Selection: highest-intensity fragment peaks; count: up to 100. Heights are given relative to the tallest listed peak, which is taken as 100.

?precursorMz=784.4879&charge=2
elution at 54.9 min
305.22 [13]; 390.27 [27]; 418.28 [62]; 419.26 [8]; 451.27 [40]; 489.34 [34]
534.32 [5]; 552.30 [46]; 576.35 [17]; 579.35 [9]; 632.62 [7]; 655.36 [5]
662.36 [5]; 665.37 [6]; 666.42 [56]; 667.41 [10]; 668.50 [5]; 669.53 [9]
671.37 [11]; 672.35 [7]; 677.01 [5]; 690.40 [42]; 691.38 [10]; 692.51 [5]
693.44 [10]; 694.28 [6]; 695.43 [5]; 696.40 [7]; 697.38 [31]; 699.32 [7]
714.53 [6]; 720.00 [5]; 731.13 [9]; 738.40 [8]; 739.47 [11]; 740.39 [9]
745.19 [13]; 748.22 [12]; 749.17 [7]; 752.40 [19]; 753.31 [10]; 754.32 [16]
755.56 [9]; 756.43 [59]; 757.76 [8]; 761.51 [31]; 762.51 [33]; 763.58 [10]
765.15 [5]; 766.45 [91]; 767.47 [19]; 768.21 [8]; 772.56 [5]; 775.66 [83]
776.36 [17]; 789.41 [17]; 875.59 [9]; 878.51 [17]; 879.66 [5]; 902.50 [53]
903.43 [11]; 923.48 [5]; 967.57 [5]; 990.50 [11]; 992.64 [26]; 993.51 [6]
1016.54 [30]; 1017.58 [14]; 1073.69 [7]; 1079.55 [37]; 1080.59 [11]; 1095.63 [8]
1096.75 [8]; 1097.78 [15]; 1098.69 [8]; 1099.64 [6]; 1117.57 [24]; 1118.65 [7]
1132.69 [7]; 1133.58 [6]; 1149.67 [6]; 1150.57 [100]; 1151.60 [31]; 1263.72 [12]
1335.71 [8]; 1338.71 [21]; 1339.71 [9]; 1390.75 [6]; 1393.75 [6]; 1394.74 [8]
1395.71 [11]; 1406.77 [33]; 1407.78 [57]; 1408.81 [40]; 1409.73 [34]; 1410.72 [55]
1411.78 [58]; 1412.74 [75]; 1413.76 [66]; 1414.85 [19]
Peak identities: 1150.57 = y8, 775.66 = p-H2O^2+, 418.28 = b1, 666.42 = y3, 902.50 = b6, 552.30 = y2, 690.40 = b4, 451.27 = y1, 1079.55 = y7, 489.34 = b2, 1151.60 = y8 13C, 1016.54 = b7, 390.27 = a1, 992.64 = y6, 1117.57 = b8, 576.35 = b3, 789.41 = b5, 878.51 = y5, 1017.58 = b7 13C, 903.43 = b6 13C, 1080.59 = y7 13C, 691.38 = b4 13C, 667.41 = y3 13C, 419.26 = b1 13C, 1118.65 = b8 13C, 1132.69 = y8-H2O, 993.51 = y6 13C, 534.32 = y2-H2O, 662.36 = a4, 879.66 = y5 13C
Proposed peptide: [TMTpro]-IASNVLNTK[TMTpro] [0.99]
PTMs: a TMTpro tag on the N-terminus and a TMTpro tag on K9; Elemental formula: C57[13C]14H124N14[15N]4O20; Error: +1.4 ppm; Intensity explained: 41%; Backbone bonds with an ion: 8 of 8; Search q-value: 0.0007; Source protein: General transcription factor 3C polypeptide 1 (GTF3C1, Q12789); Residues: 1278-1286; Species: Homo sapiens; Precursor neutral mass: 1566.961 Da

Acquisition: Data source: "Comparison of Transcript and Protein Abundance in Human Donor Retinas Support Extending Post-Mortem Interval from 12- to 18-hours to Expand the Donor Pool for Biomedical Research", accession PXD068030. Organism: Homo sapiens. Retina punches were lysed in SDS/TEAB by bead beating and sonication, then S-Trap trypsin digested and TMTpro 16-plex labelled. The mixture was split into 20 online high-pH fractions, then run on low-pH 140-min RP LC on an Orbitrap Eclipse with SPS-MS3. The protease used was trypsin. The spectra come from Orbitrap Eclipse, and fragmentation was by CID. Low-resolution MS/MS; allow 0.5 m/z on fragment masses.